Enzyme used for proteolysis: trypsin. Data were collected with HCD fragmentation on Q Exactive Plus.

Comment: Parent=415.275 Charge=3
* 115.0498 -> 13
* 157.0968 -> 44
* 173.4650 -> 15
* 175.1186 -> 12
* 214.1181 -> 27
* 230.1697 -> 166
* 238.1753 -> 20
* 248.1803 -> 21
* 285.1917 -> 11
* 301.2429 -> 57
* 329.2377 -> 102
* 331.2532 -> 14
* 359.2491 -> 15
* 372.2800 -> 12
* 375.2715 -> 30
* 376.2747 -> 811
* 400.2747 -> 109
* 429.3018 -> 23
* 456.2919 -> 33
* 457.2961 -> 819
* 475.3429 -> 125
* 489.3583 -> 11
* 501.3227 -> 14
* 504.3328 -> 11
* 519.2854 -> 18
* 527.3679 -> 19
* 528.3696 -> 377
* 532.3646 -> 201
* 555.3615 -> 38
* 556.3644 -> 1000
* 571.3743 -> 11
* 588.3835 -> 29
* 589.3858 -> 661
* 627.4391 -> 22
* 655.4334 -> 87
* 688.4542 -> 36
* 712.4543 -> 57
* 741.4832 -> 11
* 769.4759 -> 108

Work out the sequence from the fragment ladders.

The neutral mass of the precursor (m/z 415.275, 3+) is 1242.803 Da.

y ladder, starting at 19.018 for water plus a proton, read from the C-terminus:
y1 376.2747: +357.2569 = K(+229.16)
y2 475.3429: +99.0682 = V
y3 532.3646: +57.0217 = G
y4 589.3858: +57.0212 = G
y5 688.4542: +99.0684 = V
Subtracting the last y ion from MH+: 555.36 = a gap that this step does not resolve

b ladder, starting at 1.007 for a proton, read from the N-terminus:
b1 329.2377: +328.2304 = V with the terminal +229.16
b2 400.2747: +71.0370 = A
b3 457.2961: +57.0214 = G
b4 556.3644: +99.0683 = V
b5 655.4334: +99.0690 = V
b6 712.4543: +57.0209 = G
b7 769.4759: +57.0216 = G
Whole peptide (MH+, less water) minus the last b ion: 456.32 = a gap that could be K(+229.16) + V

Peptide: [TMT6plex]-VAGVVGGVK[TMT6plex] | calculated mass: 1242.807 Da.

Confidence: firm
Annotated peaks: 376.2747 y1 +K[TMT6plex] | 475.3429 y2 +V | 238.1753 y2(2+) | 532.3646 y3 +G | 589.3858 y4 +G | 688.4542 y5 +V | 329.2377 b1 +[TMT6plex]-V | 400.2747 b2 +A | 457.2961 b3 +G | 556.3644 b4 +V | 655.4334 b5 +V | 712.4543 b6 +G | 769.4759 b7 +G | 359.2491 y1-17 | 571.3743 y4-18 | 301.2429 a1 | 372.2800 a2 | 429.3018 a3 | 528.3696 a4 | 627.4391 a5 | 741.4832 a7 | 115.0498 int GG | 157.0968 int GV | 214.1181 int VGG | 230.1697 intact tag